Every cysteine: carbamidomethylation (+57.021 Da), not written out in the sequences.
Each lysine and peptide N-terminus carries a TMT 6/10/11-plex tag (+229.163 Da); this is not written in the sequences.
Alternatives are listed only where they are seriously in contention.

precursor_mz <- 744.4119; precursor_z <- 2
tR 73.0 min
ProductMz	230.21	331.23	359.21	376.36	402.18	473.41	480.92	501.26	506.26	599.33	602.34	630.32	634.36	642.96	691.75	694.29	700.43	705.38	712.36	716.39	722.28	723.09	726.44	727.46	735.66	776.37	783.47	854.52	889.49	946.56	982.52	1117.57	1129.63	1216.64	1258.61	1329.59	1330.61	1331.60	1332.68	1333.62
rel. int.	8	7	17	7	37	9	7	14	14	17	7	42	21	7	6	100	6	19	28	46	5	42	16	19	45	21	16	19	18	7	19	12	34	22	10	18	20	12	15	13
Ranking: {"EFQAALGGNVPR": "very strong, 99%"}
Modifications: only the fixed ones
Elemental formula: C63[13C]4H107N18[15N]O19
Calculated monoisotopic mass: 1486.8095 Da
Precursor error: -0.2 ppm
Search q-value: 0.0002
Protein match: Exostosin-like 3 (EXTL3, O43909)
Location: 649-660
Measured neutral mass: 1486.809 Da
Order taken from the database: G8-N9, P11-R12
Peak annotations: y6 (599.33), y7 (712.36), y8 (783.47), y9 (854.52), y10 (982.52), y11 (1129.63), b1 (359.21), b2 (506.26), b3 (634.36), b4 (705.38), b5 (776.37), b6 (889.49), b7 (946.56), b9 (1117.57), b10 (1216.64), a1 (331.23), p-H2O^2 (735.66)

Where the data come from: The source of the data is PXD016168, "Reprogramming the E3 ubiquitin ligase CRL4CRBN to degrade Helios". Biological source: Homo sapiens. The proteins underwent trypsin digestion. Data were collected with CID fragmentation on Orbitrap Fusion Lumos. Fragment masses are of low resolution, good to about 0.5 m/z.